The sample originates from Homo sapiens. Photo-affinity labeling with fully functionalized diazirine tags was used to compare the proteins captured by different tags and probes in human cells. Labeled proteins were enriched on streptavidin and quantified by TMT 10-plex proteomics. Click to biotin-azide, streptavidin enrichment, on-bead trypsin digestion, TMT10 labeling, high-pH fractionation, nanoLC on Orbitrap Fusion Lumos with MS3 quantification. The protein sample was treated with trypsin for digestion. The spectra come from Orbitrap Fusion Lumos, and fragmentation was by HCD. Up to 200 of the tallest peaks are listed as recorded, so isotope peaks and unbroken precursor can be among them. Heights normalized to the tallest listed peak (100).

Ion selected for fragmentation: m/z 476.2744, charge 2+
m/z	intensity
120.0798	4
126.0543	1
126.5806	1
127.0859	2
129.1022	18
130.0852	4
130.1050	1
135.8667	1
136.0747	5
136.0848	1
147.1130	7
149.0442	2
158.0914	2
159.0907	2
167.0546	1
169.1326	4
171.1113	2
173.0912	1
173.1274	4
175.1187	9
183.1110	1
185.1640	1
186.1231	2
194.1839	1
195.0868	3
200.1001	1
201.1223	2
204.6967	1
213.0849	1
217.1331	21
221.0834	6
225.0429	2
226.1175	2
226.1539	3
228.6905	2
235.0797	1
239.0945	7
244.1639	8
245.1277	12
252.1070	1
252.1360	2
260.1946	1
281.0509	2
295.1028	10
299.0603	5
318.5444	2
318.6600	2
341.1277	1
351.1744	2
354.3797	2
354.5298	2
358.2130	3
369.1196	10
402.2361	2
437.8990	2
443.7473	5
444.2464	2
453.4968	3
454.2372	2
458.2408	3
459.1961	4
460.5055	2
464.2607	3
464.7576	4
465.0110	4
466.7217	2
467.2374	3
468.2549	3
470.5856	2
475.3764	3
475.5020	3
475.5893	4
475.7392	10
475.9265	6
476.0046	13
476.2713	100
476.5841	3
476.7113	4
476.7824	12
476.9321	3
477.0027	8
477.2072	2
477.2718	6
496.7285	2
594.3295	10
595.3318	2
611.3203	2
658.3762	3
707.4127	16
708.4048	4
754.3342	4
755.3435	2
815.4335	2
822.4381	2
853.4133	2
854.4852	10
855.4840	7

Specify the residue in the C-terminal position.
K (lysine).

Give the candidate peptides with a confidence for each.
PFIVNHPK
How sure: 0.98

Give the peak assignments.
147.11 -> y1, 244.16 -> y2, 594.33 -> y5, 707.41 -> y6, 854.49 -> y7, 245.13 -> b2, 358.21 -> b3, 129.10 -> y1-H2O, 130.09 -> y1-NH3, 226.15 -> y2-H2O, 217.13 -> a2, 476.27 -> precursor++, 351.17 -> VNH internal, 464.26 -> IVNH internal, 120.08 -> Imm-F, 130.11 -> y1-H2O isotope, 595.33 -> y5 isotope, 855.48 -> y7 isotope